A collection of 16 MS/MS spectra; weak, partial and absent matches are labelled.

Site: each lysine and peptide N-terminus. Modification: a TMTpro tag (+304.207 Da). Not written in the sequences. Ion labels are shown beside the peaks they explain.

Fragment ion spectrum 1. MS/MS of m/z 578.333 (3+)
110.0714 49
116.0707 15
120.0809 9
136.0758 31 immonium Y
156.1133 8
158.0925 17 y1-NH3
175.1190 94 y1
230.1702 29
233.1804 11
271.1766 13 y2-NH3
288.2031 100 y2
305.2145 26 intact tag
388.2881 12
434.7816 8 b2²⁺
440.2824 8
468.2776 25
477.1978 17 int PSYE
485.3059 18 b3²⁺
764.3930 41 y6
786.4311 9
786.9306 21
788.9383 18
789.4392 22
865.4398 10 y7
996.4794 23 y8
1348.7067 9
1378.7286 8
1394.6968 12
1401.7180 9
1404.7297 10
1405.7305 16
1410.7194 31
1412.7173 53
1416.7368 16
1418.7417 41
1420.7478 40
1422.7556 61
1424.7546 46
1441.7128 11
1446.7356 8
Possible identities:
1) KMTPSYEIR: confident, 99%
Organism: Homo sapiens; Precursor neutral mass: 1731.977 Da; Stretches of unproven order: P4-E7

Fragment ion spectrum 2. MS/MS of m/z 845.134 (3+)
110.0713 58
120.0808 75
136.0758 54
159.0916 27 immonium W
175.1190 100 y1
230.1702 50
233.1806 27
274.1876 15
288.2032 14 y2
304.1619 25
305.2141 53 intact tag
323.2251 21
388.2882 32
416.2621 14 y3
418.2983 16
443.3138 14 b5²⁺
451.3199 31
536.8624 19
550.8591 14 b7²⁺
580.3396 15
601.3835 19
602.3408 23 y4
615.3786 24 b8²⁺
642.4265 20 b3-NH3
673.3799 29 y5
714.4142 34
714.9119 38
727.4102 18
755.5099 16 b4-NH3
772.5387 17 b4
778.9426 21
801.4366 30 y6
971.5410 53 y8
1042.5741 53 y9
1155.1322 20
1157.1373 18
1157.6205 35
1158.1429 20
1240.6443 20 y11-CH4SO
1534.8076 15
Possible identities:
1) RVVLLSQEM[Oxidation]DAGLQAWQLR: confident, 99%
Organism: Homo sapiens; Precursor neutral mass: 2532.380 Da; Stretches of unproven order: R1-L4, S6-Q7, M9-D10, G12-L13

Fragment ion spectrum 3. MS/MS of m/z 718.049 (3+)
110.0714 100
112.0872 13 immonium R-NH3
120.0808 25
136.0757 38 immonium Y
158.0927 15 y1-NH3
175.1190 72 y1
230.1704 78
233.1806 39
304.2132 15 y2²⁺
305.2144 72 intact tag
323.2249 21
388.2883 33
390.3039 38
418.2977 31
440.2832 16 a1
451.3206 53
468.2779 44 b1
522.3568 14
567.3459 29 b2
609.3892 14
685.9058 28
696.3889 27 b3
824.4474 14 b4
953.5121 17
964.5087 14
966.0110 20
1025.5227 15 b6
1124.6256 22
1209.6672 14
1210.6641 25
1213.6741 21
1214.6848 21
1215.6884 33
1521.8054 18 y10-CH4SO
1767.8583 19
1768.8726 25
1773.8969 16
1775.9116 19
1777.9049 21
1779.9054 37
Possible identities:
1) YVEQSNLM[Oxidation]MEKR: possible, 50%
2) YVEQSNLMM[Oxidation]EKR: possible, 45%
Organism: Homo sapiens; Precursor neutral mass: 2151.125 Da

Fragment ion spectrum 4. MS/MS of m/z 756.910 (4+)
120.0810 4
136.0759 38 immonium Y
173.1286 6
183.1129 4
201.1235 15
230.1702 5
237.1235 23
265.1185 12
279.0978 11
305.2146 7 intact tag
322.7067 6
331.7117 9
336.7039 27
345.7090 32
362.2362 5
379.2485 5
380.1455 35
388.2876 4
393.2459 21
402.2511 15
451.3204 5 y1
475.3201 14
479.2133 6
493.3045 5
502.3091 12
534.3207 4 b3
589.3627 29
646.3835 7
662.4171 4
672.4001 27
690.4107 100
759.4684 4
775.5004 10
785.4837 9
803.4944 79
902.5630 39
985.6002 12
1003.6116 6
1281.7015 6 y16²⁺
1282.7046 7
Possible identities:
1) ASAYEALEKYPMAYVDYK: possible, 60%
Precursor neutral mass: 3023.611 Da

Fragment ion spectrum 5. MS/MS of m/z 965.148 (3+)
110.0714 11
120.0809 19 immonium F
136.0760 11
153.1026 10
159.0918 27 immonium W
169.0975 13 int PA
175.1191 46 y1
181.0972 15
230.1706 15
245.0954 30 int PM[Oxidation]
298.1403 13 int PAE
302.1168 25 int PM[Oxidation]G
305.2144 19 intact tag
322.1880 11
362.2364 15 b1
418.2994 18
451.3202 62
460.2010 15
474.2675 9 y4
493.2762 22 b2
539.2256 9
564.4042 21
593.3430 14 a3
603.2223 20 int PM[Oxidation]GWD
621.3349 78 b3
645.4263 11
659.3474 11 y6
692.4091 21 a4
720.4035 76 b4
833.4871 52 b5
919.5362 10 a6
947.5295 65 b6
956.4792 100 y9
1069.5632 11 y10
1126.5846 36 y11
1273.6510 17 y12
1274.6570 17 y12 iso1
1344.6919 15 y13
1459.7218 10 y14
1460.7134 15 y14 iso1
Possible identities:
1) GMQVINPM[Oxidation]GWDAFGLPAENAAVER: confident, 99%
Organism: Homo sapiens; Precursor neutral mass: 2892.422 Da; Stretches of unproven order: P7-W10, P16-E18, N19-A20, A21-E23

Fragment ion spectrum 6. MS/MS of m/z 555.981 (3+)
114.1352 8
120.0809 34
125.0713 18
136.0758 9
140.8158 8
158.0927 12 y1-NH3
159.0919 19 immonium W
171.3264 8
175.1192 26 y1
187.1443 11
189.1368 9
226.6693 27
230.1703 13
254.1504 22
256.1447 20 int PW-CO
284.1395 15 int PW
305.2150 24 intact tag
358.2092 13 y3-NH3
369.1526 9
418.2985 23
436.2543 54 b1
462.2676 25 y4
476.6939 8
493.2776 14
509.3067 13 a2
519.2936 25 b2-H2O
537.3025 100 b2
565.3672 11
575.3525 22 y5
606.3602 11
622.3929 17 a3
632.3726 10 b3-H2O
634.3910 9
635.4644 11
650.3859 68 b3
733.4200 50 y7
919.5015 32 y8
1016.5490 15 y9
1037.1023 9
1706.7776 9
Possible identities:
1) MTLPWGTLSSLR: confident, 99%
Organism: Homo sapiens; Precursor neutral mass: 1664.921 Da; Stretches of unproven order: G6-T7, S9-L11

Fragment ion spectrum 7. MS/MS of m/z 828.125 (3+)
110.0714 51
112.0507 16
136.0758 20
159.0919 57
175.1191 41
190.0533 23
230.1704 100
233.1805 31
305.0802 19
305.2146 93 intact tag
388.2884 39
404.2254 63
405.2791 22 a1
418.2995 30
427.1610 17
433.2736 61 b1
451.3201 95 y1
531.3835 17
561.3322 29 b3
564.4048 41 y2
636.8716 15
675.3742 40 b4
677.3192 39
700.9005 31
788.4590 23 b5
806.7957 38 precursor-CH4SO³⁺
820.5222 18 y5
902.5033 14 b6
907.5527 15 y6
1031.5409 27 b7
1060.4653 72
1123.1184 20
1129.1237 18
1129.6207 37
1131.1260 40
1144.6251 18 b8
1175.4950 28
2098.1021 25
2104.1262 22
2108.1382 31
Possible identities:
1) QGANINEIRQM[Oxidation]SGAQIK: confident, 99%
Organism: Homo sapiens; Precursor neutral mass: 2481.353 Da; Stretches of unproven order: G2-A3, R9-M11, G13-Q15

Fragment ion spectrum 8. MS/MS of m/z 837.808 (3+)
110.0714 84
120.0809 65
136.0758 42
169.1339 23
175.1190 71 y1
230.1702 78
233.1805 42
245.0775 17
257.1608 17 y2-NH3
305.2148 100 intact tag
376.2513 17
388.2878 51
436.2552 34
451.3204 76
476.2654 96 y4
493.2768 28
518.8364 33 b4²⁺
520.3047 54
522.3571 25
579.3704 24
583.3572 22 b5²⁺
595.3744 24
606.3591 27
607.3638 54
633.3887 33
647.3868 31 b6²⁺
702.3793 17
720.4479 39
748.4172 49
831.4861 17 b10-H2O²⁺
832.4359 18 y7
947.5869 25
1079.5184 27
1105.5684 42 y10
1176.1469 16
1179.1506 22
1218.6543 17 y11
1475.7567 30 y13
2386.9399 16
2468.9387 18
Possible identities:
1) KLADEQLSSVIQDMAVR: probable, 90%
Organism: Homo sapiens; Precursor neutral mass: 2510.402 Da; Stretches of unproven order: K1-D4, S8-V10, I11-D13, M14-V16

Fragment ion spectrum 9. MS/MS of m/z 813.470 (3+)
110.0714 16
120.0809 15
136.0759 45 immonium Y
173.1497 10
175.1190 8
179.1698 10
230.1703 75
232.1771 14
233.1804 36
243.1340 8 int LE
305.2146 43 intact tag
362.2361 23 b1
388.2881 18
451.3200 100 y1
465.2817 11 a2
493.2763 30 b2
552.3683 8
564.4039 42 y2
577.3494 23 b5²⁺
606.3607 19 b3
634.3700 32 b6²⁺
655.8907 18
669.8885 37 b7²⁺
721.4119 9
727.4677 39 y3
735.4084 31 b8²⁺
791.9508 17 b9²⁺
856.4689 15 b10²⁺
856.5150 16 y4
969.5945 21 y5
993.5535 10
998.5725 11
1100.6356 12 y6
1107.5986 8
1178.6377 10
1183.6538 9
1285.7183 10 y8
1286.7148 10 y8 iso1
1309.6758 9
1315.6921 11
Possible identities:
1) GMLKDNAMLEYLK: confident, 99%
Organism: Homo sapiens; Precursor neutral mass: 2437.388 Da; Stretches of unproven order: K4-D5

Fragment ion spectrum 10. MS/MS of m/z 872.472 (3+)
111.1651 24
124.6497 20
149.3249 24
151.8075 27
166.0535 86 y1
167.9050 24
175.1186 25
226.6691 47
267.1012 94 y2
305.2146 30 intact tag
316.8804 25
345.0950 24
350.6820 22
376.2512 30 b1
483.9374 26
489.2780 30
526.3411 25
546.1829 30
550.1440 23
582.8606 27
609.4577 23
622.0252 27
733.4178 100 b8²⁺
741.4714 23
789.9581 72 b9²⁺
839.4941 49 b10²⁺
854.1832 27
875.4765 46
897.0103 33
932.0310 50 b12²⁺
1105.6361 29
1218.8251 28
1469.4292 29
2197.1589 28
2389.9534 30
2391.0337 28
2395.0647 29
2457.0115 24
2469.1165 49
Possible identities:
1) ALKNNSNDIVNAIMELTM[Oxidation]: probable, 90%
Organism: Homo sapiens; Precursor neutral mass: 2614.394 Da; Stretches of unproven order: L2-D8, N11-A12, I13-L16

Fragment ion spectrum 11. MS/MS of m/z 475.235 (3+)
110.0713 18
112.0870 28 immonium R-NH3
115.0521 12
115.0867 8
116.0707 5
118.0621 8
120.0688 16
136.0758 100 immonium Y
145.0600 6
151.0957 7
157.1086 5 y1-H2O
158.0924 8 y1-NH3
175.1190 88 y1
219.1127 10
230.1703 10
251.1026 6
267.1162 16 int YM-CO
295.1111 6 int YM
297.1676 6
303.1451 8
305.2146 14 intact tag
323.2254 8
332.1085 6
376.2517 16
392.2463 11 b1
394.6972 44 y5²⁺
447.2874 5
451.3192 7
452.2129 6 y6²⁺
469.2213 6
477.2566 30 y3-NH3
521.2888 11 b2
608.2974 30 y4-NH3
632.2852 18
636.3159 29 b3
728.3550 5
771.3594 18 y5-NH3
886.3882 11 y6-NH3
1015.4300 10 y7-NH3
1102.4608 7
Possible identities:
1) SEDYMYRR: confident, 99%
Precursor neutral mass: 1422.683 Da; Stretches of unproven order: Y4-R7

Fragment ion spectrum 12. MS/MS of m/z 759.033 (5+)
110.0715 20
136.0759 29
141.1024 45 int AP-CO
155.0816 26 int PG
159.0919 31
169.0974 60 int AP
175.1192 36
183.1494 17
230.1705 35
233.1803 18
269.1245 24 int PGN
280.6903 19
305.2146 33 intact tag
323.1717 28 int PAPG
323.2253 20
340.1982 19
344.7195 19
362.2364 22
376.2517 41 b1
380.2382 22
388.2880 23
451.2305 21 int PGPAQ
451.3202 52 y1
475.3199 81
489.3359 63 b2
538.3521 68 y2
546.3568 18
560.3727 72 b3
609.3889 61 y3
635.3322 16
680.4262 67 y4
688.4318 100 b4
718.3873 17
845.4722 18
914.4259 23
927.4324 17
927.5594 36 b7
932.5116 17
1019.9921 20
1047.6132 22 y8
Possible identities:
1) ALAQAPAPAPGPAQGPLPM[Oxidation]KSPAPGNVAASK: probable, 90%
Organism: Homo sapiens; Precursor neutral mass: 3790.129 Da; Stretches of unproven order: A5-A7, P8-A23, P24-V27

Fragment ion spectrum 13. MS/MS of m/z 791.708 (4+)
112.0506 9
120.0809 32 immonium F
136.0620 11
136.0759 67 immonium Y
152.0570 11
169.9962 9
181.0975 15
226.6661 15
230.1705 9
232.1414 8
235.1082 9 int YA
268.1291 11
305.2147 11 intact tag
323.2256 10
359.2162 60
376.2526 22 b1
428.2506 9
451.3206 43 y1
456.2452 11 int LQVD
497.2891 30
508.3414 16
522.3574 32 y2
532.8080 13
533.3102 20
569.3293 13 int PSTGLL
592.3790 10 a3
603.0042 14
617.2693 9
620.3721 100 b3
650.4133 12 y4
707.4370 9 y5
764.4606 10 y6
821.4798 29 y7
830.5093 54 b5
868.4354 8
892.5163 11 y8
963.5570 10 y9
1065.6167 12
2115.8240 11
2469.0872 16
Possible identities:
1) APFPLYALQVDPSTGLLIAAGGGGAAK: probable, 90%
Organism: Homo sapiens; Precursor neutral mass: 3162.803 Da; Stretches of unproven order: P2-F3, P4-L5, Y6-I18, G24-A25

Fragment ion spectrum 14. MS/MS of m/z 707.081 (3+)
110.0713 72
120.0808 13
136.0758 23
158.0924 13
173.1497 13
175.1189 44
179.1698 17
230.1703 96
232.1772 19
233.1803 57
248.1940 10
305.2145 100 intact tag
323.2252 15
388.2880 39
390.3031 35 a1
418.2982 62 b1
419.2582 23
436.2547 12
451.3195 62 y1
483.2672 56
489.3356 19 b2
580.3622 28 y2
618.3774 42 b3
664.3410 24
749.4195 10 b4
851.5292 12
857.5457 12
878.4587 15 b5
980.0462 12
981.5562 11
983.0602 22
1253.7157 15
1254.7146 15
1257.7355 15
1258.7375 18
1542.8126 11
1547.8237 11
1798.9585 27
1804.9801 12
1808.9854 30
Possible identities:
1) IAEMETQKEK: confident, 99%
Organism: Homo sapiens; Precursor neutral mass: 2118.221 Da; Stretches of unproven order: T6-K8

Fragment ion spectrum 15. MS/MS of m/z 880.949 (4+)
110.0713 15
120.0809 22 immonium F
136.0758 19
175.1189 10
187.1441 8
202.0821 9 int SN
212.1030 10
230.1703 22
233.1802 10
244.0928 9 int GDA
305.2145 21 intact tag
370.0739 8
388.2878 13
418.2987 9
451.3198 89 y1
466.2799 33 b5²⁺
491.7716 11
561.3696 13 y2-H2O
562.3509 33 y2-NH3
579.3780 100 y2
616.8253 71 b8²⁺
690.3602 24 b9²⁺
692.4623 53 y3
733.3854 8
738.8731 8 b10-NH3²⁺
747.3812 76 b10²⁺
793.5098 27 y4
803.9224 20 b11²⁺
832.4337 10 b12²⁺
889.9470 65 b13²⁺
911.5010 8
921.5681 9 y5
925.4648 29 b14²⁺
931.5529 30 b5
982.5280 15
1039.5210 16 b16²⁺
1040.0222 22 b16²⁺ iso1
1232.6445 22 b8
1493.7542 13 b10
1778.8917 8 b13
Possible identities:
1) RLLEDGEDFNLGDALDSSNSM[Oxidation]QTIQK: confident, 99%
Organism: Homo sapiens; Precursor neutral mass: 3519.767 Da; Stretches of unproven order: R1-D5, G6-D8, L15-D16, S17-M21

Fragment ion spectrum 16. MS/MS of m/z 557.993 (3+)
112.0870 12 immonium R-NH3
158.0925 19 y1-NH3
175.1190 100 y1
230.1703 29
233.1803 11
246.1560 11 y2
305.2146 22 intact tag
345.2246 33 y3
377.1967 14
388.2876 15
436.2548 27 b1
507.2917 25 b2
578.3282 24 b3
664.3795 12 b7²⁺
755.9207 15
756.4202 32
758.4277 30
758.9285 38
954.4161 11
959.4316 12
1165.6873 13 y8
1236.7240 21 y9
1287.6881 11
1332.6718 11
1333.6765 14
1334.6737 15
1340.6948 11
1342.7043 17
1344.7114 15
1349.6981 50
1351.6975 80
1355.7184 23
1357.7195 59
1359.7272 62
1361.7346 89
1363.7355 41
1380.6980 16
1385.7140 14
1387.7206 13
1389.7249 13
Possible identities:
1) MAATSKEVAR: confident, 99%
Organism: Homo sapiens; Precursor neutral mass: 1670.957 Da; Stretches of unproven order: T4-E7

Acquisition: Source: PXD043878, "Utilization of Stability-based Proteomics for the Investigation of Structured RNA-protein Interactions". Organism of origin: Homo sapiens. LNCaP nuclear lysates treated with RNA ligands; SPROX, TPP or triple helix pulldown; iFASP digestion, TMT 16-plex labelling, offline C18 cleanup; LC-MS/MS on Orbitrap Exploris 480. Sample conditions: strain: LNCaP; material: nuclear lysate. Protein cleavage by trypsin. Measured on Orbitrap Exploris 480 (HCD).